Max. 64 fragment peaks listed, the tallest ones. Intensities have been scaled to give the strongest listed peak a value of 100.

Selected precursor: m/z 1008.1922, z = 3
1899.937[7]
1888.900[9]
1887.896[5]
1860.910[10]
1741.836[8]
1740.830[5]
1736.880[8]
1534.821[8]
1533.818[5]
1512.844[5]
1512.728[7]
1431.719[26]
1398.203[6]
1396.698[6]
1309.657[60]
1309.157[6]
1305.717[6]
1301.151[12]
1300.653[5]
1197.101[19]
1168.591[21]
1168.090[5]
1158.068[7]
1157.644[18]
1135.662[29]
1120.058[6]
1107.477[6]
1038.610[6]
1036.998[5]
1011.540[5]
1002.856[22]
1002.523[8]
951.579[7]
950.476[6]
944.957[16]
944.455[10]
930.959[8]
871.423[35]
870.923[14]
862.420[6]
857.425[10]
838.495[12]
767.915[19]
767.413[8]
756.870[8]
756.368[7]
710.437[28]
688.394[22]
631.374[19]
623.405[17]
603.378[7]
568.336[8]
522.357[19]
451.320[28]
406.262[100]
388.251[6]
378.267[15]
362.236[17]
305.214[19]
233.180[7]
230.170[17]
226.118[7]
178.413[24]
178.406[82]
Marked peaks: nothing assigned
Potential peptides: no peptide assigned

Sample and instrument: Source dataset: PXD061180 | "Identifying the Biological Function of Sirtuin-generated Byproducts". Species of origin: Homo sapiens. Experimental condition: strain: HCT116; material: cell lysate; extract: soluble fraction after 48-58 °C heat gradient; multiplexed treatments: water control, O-acetyl-ADP-ribose, ADP-ribose, nicotinamide, NAD, AMP (1 mM each). Protein digestion was performed with trypsin. The mass spectrometer used was Orbitrap Fusion Lumos, with HCD as the fragmentation method.